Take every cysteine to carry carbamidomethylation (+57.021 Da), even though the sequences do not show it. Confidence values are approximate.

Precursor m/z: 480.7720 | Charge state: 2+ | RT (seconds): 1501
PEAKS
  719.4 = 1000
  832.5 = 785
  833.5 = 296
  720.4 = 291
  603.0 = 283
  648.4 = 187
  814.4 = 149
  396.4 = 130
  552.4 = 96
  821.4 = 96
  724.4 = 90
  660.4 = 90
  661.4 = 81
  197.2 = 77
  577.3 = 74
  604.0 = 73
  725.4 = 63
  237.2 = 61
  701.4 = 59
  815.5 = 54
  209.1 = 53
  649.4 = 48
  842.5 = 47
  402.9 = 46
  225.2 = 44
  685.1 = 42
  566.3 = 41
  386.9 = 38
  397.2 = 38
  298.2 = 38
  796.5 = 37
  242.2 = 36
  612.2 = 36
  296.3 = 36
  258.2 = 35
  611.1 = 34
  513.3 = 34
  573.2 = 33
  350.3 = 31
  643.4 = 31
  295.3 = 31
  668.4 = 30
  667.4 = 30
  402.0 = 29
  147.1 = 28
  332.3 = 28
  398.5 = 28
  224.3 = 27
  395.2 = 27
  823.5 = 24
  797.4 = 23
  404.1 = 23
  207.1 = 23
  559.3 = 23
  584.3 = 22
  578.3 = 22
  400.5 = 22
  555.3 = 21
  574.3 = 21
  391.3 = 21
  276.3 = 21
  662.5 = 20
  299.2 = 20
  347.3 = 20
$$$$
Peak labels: y(1) (147.1), y(2) (276.3), y(5) (577.3), y(6) (648.4), y(7) (719.4), y(8) (832.5), b(2) (242.2), b(5) (513.3), b(8) (814.4), y(2)-H2O (258.2), y(5)-H2O (559.3), y(7)-H2O (701.4), b(2)-H2O (224.3), b(2)-NH3 (225.2), b(3)-H2O (295.3), b(3)-NH3 (296.3), b(6)-H2O (566.3), b(7)-H2O (667.4), b(7)-NH3 (668.4), b(8)-H2O (796.5), y(5) isotope (578.3), y(6) isotope (649.4), y(7) isotope (720.4), y(8) isotope (833.5)
What it could be: {"KLAAEATEK": "confident, 99%"}
Mods: none
Calculated mass: 959.5288 Da
Error: +0.7 ppm
Explained intensity: 62%
Bonds covered: 7 of 8
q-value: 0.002

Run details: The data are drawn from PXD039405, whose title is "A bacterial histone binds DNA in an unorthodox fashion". Sample details: organism: Bdellovibrio bacteriovorus; material: cells; extract: sucrose gradient top fraction (soluble cytosolic proteins); method: LTQ Orbitrap Velos, CID, 120 min stepped gradient. Protein digestion was performed with trypsin. Fragmentation mode: CID. Fragment m/z values are accurate only to about 0.5.